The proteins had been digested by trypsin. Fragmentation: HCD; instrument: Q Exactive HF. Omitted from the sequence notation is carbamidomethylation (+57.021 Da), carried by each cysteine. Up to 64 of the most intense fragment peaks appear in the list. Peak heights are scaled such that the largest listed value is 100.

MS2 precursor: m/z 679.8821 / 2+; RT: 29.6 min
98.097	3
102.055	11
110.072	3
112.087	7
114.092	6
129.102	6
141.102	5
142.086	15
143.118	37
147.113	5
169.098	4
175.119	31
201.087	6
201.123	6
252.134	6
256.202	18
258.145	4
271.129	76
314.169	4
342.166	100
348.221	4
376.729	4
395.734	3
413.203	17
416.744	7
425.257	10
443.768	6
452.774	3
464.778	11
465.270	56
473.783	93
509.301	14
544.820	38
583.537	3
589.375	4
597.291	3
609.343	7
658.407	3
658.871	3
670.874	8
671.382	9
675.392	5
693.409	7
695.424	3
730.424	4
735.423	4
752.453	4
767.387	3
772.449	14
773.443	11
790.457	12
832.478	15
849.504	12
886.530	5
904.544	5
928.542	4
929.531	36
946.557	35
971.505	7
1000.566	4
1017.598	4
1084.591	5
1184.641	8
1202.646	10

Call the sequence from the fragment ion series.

For precursor m/z 679.8821 and charge 2+: neutral mass 1357.750 Da.

y series, C-terminal residue first, counted from water plus a proton (19.018):
y1 175.119: +156.101 = R
y? 695.424: +520.305 = a gap of unknown composition
y? 752.453: +57.029 = G
y? 849.504: +97.051 = P
y? 946.557: +97.053 = P
y? 1017.598: +71.041 = A
What remains between the final y ion and the whole peptide (MH+)? 341.16 = a gap of unknown composition

In the b series, reading runs from the N-terminus and begins at a proton (1.007):
b1 142.086: +141.079 = V with the terminal +42.01
b2 271.129: +129.043 = E
b3 342.166: +71.037 = A
b4 413.203: +71.037 = A
b? 1184.641: +771.438 = a gap of unknown composition
From the final b ion to the whole peptide (MH+ minus water): 156.11 = R

Combined: (ac)-VEAAPPG<gap 520.305>R. These steps give only the mass of each gap.

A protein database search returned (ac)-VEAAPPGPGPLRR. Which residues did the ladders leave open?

520.305 Da is PGPLR, whose residues add up to 520.312.
The whole peptide comes to 1357.747 Da, against 1357.750 measured.

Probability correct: 0.99
Marked peaks: 102.055 (imm(E)), 112.087 (imm(R-NH3)), 114.092 (a1), 141.102 (int(AP-CO)), 142.086 (b1), 169.098 (int(AP)), 175.119 (y1), 201.087 (int(EA)), 252.134 (int(PPG)), 271.129 (b2), 314.169 (a3), 342.166 (b3), 348.221 (y6(2+)), 376.729 (y7(2+)), 413.203 (b4), 416.744 (y8-NH3(2+)), 425.257 (y8(2+)), 465.270 (y9-NH3(2+)), 473.783 (y9(2+)), 509.301 (y10(2+)), 544.820 (y11(2+)), 609.343 (y12(2+)), 670.874 (precursor-H2O(2+)), 695.424 (y6), 735.423 (y7-NH3), 752.453 (y7), 832.478 (y8-NH3), 849.504 (y8), 929.531 (y9-NH3), 946.557 (y9), 1000.566 (y10-NH3), 1017.598 (y10), 1184.641 (b12)